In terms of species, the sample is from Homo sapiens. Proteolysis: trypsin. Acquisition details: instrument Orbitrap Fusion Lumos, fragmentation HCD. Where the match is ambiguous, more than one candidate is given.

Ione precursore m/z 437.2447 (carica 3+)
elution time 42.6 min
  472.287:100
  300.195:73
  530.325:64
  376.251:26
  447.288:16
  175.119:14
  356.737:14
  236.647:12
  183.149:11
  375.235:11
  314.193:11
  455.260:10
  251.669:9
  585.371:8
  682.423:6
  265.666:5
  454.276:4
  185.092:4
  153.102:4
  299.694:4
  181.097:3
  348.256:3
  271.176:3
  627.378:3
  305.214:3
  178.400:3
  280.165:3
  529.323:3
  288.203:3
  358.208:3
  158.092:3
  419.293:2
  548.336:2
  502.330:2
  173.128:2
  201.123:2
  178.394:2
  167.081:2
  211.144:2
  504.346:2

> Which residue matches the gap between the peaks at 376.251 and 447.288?
The gap amounts to 71.037; the matching residue is alanine (A) at residue mass 71.037.

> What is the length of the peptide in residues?
Residue count: 9.

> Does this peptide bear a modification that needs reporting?
Yes. To report: a TMTpro tag on the N-terminus and phosphorylation on T3.

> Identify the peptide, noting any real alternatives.
1) (+304.21)-AAT(+79.97)PLPSLR, 99%

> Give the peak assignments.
{"158.092": "y1-NH3", "167.081": "internal-PS-H2O", "173.128": "internal-SL-CO", "175.119": "y1", "183.149": "internal-PL-CO", "185.092": "internal-PS", "201.123": "internal-SL", "211.144": "internal-PL", "236.647": "y4 2+", "271.176": "y2-NH3", "288.203": "y2", "305.214": "cleaved tag", "348.256": "a1", "358.208": "y3-NH3", "375.235": "y3", "376.251": "b1", "419.293": "a2", "447.288": "b2", "454.276": "y4-H2O", "455.260": "y4-NH3", "472.287": "y4", "530.325": "b3-H3PO4", "585.371": "y5", "627.378": "b4-H3PO4", "682.423": "y6"}

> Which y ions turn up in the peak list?
y1, y2, y3, y4, y5 and y6.

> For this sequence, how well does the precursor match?
Referenced to the computed m/z of 437.2449, the error is -0.4 ppm.

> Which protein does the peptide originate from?
TSC22 domain family protein 4 (TSC22D4, Q9Y3Q8), residues 209 to 217.